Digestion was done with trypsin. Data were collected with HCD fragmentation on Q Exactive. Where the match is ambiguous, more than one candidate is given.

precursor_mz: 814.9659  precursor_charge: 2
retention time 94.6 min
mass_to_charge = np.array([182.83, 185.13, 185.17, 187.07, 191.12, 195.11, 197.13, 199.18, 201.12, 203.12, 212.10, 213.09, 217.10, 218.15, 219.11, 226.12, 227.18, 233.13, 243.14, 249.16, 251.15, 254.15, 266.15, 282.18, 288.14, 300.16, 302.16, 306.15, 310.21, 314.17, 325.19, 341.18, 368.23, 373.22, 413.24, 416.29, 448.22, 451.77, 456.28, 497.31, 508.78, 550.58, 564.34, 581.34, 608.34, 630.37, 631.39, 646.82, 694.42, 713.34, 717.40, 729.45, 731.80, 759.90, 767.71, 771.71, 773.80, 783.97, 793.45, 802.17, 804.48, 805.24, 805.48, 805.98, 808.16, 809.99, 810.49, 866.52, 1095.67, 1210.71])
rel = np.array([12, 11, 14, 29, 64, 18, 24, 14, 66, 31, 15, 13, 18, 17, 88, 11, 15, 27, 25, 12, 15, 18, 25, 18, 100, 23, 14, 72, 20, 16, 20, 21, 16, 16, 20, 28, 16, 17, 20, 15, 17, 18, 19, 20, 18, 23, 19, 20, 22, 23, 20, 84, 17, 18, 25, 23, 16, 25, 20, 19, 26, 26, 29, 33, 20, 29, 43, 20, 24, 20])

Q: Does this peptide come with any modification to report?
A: No, nothing to report.

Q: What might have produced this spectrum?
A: AFSIDGPVLVDVVVAK
Assignment confidence: 99%
Also possible: none

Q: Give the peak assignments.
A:
191.12 a2
201.12 y2-NH3
218.15 y2
219.11 b2
254.15 int. GPV
288.14 b3-H2O
306.15 b3
310.21 int. PVL
314.17 int. VDV
413.24 int. VDVV
416.29 y4
630.37 y6
729.45 y7
1095.67 y11
1210.71 y12